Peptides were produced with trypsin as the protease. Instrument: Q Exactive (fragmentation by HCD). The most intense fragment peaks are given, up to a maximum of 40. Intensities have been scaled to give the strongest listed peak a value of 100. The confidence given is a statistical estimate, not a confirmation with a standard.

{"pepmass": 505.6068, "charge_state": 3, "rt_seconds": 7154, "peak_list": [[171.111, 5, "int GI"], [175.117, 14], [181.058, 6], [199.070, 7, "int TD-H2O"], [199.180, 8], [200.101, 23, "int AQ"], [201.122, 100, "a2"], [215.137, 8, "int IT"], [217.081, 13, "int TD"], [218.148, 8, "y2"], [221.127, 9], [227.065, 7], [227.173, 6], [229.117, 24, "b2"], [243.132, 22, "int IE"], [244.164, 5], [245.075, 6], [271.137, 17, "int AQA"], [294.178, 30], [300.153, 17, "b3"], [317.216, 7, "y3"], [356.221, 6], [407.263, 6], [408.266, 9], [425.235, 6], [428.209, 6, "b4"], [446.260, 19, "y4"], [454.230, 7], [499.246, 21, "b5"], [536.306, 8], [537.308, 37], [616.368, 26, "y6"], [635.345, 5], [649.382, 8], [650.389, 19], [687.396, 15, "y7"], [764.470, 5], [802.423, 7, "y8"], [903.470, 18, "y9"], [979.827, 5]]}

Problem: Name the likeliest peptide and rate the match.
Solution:
1. DIAQAITDAGIEVAK	almost certain

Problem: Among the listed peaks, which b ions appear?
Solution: b2, b3, b4 and b5.

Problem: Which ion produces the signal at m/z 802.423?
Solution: You are looking at y8 at m/z 802.423, which corresponds to the last 8 residues (DAGIEVAK), charge 1+.

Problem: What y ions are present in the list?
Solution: y2, y3, y4, y6, y7, y8 and y9.